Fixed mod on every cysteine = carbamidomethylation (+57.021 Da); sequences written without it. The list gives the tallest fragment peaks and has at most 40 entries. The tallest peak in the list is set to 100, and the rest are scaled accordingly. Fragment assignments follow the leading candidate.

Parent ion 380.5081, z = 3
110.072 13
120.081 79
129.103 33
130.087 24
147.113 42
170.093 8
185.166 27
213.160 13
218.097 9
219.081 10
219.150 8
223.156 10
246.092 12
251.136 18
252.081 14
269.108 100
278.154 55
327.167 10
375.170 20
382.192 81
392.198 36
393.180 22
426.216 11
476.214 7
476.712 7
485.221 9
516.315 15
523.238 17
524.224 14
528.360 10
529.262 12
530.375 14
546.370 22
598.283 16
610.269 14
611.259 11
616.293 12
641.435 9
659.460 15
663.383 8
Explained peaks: 269.11 b2; 382.19 b3; 120.08 imm(F); 278.15 y2; 147.11 y1; 129.10 y1-H2O; 130.09 y1-NH3; 393.18 y3; 375.17 y3-H2O; 598.28 b5-H2O; 524.22 y4; 110.07 imm(H); 616.29 b5; 529.26 b4; 611.26 y5; 219.08 int(SM)
Proposed peptide: MHIFSMN[Deamidated]MK, 95%
PTMs: deamidation on N7
Calculated mass: 1138.4973 Da
Backbone bonds with an ion: 7 of 8
Species: Homo sapiens

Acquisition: The sample was taken from Homo sapiens. Cleavage enzyme: trypsin. Fragmentation was carried out by HCD.